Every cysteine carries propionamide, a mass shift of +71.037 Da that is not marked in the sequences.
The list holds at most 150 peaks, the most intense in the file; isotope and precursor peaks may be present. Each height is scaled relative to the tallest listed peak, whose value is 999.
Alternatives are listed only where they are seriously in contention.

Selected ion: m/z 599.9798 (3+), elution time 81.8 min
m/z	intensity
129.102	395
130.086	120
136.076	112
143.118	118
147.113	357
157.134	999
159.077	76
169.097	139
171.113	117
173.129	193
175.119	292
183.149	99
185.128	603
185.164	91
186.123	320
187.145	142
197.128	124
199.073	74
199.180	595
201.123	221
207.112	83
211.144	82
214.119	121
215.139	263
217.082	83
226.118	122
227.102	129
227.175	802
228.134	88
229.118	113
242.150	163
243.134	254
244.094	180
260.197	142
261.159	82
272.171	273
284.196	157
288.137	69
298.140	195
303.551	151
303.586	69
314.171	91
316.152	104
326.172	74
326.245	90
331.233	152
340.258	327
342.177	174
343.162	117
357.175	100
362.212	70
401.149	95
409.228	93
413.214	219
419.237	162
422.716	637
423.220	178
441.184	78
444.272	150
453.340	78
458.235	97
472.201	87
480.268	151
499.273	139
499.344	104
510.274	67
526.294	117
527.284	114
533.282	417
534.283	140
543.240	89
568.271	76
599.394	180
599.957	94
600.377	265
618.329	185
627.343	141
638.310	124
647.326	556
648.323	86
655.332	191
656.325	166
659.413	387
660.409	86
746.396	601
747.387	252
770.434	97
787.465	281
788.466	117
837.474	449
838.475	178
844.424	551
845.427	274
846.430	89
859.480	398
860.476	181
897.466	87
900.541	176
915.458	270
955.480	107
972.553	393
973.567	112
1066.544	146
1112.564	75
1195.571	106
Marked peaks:
ion	m/z
y1 +R	175.12
y2 +P	272.17
y3 +H	409.23
y4 +A	480.27
y5 +F	627.34
y5++	314.17
y7 +PL	837.47
y9 +ND	1066.54
y10 +E	1195.57
b2 +AI	185.13
b4 +FS	419.24
a2	157.13
y7 isotope	838.48
Top hit: AIFSALENDPLFAHPR, 0.99
Mods: none
Elemental formula: C83H124N22O23
Calculated mass: 1796.9210 Da
Protein match: Acyl-coenzyme A oxidase (ACOX3, A0AAA9SE78)
Probably co-isolated: NVQALEIELQSQLALK, charge 3, m/z 599.67; its peaks: y1 147.11, b2 214.12, y2 260.20, y3 331.23, b3 342.18, b4 413.21, y6 659.41, y7 787.47, b8 897.47

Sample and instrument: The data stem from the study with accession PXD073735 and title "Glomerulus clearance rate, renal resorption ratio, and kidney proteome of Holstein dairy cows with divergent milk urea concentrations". The sample analysed here came from Bos taurus. Sample details: strain: German Holstein; material: kidney cortex and medulla; medium: total mixed ration, 15% crude protein. Digestion protease: trypsin. Note that the instrument was Q Exactive HF.